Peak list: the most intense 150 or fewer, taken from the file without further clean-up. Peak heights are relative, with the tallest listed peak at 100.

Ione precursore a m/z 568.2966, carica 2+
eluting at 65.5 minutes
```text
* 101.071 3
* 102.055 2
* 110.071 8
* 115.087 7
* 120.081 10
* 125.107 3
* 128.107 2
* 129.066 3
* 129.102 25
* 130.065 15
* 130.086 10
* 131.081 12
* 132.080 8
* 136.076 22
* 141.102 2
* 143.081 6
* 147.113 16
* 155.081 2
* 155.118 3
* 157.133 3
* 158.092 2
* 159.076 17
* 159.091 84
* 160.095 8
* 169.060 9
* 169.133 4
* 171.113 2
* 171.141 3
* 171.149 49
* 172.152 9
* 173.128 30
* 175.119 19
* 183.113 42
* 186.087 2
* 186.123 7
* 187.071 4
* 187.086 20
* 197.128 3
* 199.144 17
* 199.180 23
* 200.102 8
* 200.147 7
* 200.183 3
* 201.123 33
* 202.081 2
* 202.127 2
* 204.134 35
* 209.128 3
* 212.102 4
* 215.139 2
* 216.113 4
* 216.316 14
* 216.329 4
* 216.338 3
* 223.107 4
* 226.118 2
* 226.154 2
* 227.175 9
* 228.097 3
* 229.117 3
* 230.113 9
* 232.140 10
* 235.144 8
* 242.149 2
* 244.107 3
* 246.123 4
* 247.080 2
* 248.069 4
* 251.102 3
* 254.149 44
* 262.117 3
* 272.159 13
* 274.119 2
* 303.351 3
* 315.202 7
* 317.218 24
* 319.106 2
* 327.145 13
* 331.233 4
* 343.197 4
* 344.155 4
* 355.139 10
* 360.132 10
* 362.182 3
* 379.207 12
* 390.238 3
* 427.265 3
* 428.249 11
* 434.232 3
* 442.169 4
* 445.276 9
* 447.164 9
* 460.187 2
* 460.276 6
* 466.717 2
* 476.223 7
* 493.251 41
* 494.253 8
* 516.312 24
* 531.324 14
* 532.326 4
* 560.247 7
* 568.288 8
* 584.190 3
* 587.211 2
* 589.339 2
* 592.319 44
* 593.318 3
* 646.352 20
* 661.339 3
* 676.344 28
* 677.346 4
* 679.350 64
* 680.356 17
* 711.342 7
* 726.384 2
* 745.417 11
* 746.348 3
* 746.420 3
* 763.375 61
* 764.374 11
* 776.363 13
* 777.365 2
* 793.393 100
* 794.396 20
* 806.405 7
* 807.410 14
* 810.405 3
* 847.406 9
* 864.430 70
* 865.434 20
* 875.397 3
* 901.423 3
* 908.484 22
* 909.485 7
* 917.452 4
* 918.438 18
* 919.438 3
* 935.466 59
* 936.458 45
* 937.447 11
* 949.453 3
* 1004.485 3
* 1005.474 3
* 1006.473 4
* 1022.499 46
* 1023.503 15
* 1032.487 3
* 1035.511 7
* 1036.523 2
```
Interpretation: LSAANSVNFGR (firm)
Modifications: none | Elemental formula: C48H78N16O16 | Explained intensity: 48% | Bonds covered: 10 of 10
Assigned peaks:
mz,ion
793.393,y7
864.430,y8
679.350,y6
935.466,y9
1022.499,y10
592.319,y5
254.149,b3-H2O
183.113,b2-H2O
493.251,y4
201.123,b2
173.128,a2
865.434,y8 isotope
794.396,y7 isotope
175.119,y1
918.438,y9-NH3
680.356,y6 isotope
159.076,internal SA
1023.503,y10 isotope
776.363,y7-NH3
272.159,b3
379.207,y3
131.081,internal SA-CO
232.140,y2
120.081,imm. F
230.113,internal SAA
847.406,y8-NH3
494.253,y4 isotope
476.223,y4-NH3
115.087,internal AA-CO
315.202,a4
143.081,internal AA
917.452,y9-H2O
344.155,internal SAAN
343.197,b4
1006.473,y10-NH3 isotope
212.102,internal SAA-H2O
1004.485,y10-H2O
593.318,y5 isotope
362.182,y3-NH3
1005.474,y10-NH3
661.339,y6-H2O
919.438,y9-NH3 isotope
262.117,internal NF
158.092,y1-NH3
202.081,internal NS
186.087,internal AN
202.127,b2 isotope
777.365,y7-NH3 isotope

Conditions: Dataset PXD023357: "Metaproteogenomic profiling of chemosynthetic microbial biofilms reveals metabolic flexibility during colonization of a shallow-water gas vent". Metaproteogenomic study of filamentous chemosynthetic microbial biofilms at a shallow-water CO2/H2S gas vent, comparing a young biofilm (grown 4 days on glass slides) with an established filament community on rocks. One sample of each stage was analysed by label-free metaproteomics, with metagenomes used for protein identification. Recorded for this sample: organism: microbial mat metagenome (Epsilon- and Gammaproteobacteria); material: filamentous microbial biofilm; setting: shallow-water marine gas vent, about 3 m depth; extract: total protein, Laemmli buffer and urea, in-gel trypsin digest; method: label-free nanoLC-MS/MS, C18, Q Exactive HF, data-dependent acquisition. Cleaved with trypsin.